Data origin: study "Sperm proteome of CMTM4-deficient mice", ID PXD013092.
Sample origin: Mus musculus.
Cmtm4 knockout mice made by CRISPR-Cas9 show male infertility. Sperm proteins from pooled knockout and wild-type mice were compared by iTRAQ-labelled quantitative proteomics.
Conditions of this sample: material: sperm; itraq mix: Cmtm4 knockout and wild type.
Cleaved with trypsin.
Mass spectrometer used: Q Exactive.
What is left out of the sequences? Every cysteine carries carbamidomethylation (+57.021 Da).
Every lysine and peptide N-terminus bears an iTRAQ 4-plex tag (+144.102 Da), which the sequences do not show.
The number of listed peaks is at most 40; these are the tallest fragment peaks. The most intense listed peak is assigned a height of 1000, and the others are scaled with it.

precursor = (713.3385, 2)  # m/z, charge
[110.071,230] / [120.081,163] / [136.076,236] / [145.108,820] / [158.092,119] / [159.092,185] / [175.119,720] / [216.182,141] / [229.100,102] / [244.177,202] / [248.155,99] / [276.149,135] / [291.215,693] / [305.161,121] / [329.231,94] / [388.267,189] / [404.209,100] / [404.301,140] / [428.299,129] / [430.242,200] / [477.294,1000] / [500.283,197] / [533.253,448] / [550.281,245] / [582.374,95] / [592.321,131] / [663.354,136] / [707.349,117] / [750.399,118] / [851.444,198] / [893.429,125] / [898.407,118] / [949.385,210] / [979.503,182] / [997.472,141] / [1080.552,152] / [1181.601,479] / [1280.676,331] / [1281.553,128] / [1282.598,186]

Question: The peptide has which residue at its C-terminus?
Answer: K, that is, lysine.

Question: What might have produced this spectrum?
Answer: {"MQEWDDWK": 0.99}

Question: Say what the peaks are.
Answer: 291.215 -> y_1; 477.294 -> y_2; 592.321 -> y_3; 707.349 -> y_4; 893.429 -> y_5; 276.149 -> b_1; 404.209 -> b_2; 533.253 -> b_3; 949.385 -> b_6; 248.155 -> a_1; 159.092 -> imm W; 145.108 -> cleaved tag